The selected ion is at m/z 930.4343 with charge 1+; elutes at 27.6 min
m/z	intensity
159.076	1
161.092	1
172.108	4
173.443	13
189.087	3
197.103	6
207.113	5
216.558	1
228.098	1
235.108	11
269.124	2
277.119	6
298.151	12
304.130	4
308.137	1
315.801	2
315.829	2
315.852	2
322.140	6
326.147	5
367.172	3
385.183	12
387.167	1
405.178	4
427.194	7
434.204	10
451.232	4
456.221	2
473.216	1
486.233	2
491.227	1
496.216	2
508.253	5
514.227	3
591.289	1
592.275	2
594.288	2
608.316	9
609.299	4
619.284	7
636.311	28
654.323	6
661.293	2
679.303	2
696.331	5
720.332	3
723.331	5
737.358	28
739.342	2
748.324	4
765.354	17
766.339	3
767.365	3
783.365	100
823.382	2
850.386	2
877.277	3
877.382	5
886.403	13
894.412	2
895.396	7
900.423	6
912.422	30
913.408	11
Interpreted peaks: 451.232 y3 +REF, 508.253 y4 +G, 609.299 y5 +T, 696.331 y6 +S, 767.365 y7 +A, 235.108 b2 +YA, 322.140 b3 +S, 636.311 b6 +TGR, 765.354 b7 +E, 277.119 y2-H2O, 491.227 y4-NH3, 591.289 y5-H2O, 592.275 y5-NH3, 679.303 y6-NH3, 405.178 b4-H2O, 619.284 b6-NH3, 748.324 b7-NH3, 207.113 a2, 608.316 a6, 737.358 a7, 912.422 precursor-H2O, 913.408 precursor-NH3
Best match: YASTGREF
Assignment confidence: almost certain
Mods: none
Molecular formula: C41H59N11O14
Theoretical neutral mass: 929.4243 Da
Mass error: +2.9 ppm
Explained intensity: 42%
Cleavages seen: 7 of 7
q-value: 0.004
Protein: Exocyst complex component 4 (EXOC4, Q96A65)
Location: 418-425
Species: Homo sapiens
Neutral mass: 929.427 Da

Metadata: The sample comes from Homo sapiens. No enzymatic digestion preceded the measurement of these peptides. Source instrument: Orbitrap Fusion.